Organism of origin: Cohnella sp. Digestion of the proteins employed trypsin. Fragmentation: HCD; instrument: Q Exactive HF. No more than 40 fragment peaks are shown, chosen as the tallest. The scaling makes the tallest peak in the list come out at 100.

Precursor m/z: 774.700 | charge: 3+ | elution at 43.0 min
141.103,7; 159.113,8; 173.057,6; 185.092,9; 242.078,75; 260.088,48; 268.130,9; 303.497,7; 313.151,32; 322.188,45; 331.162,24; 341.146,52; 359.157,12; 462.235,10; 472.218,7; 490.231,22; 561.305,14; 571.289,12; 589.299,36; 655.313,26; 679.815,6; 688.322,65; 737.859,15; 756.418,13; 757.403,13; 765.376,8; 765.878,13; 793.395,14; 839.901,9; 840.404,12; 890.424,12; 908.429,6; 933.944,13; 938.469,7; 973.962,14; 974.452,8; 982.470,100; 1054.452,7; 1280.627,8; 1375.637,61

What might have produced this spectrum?
  N(deam)GSVPSTGFVPAGNQDGNGKDFR (high, 98%)

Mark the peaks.
982.470 is y19^2; 242.078 is b3-H2O; 688.322 is y13^2; 1375.637 is y13; 341.146 is b4-H2O; 260.088 is b3; 322.188 is y2; 589.299 is int. PSTGFV; 331.162 is a4; 490.231 is int. PSTGF; 737.859 is y14^2; 793.395 is y7; 973.962 is y19-NH3^2; 933.944 is y18^2; 359.157 is b4; 890.424 is y17^2; 840.404 is y16^2+i; 839.901 is y16^2; 185.092 is int. PS; 908.429 is y8; 173.057 is b2; 679.815 is y13-NH3^2

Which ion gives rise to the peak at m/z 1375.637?
The peak at m/z 1375.637 is y13: the last 13 residues (PAGNQDGNGKDFR), charge 1+.

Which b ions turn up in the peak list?
b2, b3 and b4.

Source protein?
Peptide ABC transporter substrate-binding protein (KB449_21935, A0ABT6TL90, Cohnella hashimotonis), residues 355 to 377.